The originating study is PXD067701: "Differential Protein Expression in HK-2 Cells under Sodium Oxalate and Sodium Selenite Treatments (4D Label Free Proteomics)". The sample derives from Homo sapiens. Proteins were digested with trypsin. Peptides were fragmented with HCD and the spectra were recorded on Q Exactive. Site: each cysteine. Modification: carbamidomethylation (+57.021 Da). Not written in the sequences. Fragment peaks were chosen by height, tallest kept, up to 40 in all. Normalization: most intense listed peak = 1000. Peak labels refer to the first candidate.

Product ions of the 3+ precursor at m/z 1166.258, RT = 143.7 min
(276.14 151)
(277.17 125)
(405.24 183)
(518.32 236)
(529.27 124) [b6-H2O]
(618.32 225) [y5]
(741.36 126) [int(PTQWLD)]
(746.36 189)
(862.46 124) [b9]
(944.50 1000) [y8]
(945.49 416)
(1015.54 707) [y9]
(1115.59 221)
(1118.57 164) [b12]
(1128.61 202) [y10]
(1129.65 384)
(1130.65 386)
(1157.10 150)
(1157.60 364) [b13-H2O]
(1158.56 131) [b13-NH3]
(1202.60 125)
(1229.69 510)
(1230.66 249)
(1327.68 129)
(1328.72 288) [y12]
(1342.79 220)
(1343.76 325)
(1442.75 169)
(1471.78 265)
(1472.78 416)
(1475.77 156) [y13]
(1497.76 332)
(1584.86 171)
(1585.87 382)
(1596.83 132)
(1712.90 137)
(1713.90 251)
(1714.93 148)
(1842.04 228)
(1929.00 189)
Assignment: FTGAGILAMANAGPDTNGSQFFVTLAPTQWLDGK - 60%
Measured neutral mass: 3495.752 Da